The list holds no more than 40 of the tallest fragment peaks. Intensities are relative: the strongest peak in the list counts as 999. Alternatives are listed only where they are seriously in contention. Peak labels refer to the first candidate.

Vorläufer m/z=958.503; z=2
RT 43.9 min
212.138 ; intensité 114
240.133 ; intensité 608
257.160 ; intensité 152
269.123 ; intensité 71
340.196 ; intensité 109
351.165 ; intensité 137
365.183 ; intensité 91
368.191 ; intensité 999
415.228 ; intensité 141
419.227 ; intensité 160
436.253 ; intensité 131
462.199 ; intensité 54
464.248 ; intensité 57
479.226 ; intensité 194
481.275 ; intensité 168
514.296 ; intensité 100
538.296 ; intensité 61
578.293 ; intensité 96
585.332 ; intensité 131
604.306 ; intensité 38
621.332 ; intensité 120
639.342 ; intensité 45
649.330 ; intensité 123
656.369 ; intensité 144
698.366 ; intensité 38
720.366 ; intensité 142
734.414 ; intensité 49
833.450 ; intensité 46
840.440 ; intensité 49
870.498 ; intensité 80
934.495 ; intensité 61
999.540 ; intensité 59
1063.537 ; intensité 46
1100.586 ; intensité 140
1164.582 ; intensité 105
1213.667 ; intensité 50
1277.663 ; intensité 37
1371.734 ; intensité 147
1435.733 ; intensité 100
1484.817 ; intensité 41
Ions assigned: 368.191 b_3; 240.133 b_2; 479.226 y_4; 481.275 b_4; 1371.734 y_14-64; 656.369 y_7-64; 720.366 y_7; 415.228 y_4-64; 1100.586 y_11-64; 351.165 b_3-17; 585.332 y_6-64; 649.330 y_6; 621.332 b_6-18; 212.138 a_2; 340.196 a_3; 1164.582 y_11; 514.296 y_5-64; 1435.733 y_14; 578.293 y_5; 365.183 y_3; 870.498 y_9-64; 934.495 y_9; 538.296 b_5; 999.540 y_10-64; 464.248 b_4-17; 462.199 y_4-17; 1213.667 y_12-64; 734.414 b_7-18; 833.450 y_8; 1063.537 y_10; 639.342 b_6; 1484.817 y_15-64; 1277.663 y_12
Peptide: (+26)-VNQIGTLTETIAAVNM(ox)AK [85%]; or something unlisted [15%]
Modifications: an acetaldehyde adduct on the N-terminus and oxidation on M16 | Calculated monoisotopic mass: 1915.0085 Da | Matched intensity: 88% | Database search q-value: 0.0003 | Taxon: Flavobacterium johnsoniae

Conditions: Derived from Flavobacterium johnsoniae UW101. Sample details: strain: UW101; material: soluble fraction; extract: SDS-PAGE gel bands, trypsin digest. The proteins had been digested by trypsin. Instrument of acquisition: Orbitrap Fusion Lumos.